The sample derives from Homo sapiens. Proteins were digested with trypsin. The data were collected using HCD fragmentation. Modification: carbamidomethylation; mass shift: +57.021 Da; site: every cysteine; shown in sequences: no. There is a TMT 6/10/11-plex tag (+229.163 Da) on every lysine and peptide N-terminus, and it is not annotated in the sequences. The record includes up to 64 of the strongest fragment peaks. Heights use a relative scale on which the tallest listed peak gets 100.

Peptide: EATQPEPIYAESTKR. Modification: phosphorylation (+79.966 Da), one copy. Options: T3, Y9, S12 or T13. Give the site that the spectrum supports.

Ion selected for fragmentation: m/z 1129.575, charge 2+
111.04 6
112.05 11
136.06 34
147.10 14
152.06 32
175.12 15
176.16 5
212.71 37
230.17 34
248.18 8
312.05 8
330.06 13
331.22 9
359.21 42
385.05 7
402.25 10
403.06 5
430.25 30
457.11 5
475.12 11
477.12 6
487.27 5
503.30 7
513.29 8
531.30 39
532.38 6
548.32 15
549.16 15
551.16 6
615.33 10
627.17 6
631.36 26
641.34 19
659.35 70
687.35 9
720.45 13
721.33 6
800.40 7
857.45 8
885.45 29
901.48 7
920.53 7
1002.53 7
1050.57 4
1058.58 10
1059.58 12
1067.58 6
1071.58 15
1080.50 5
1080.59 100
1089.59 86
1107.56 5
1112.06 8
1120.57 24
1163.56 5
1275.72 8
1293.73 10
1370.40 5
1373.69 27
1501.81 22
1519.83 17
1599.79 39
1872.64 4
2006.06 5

The signal assigned to y4 at 720.45 and y6 at 920.53 is compatible with Y9 and not with S12. Y9 accounts for y4 at 720.45 and y6 at 920.53, which T13 cannot do. The fragment evidence, b3 at 531.30, b4 at 659.35 and y11 at 1599.79, agrees with Y9 but not with T3. Answer: Y9 (EATQPEPIY(+79.97)AESTKR).

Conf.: high
Fragment annotation:
| m/z | ion |
|---|---|
| 175.12 | y1 |
| 230.17 | intact tag |
| 331.22 | a1 |
| 359.21 | b1 |
| 402.25 | a2 |
| 430.25 | b2 |
| 503.30 | a3 |
| 513.29 | b3-H2O |
| 531.30 | b3 |
| 532.38 | y2 |
| 631.36 | a4 |
| 641.34 | b4-H2O |
| 659.35 | b4 |
| 687.35 | y9++ |
| 720.45 | y4 |
| 800.40 | y11++ |
| 857.45 | a6 |
| 885.45 | b6 |
| 920.53 | y6 |
| 1080.59 | p-H3PO4++ |
| 1120.57 | p-H2O++ |
| 1163.56 | y7 |
| 1373.69 | y9 |
| 1599.79 | y11 |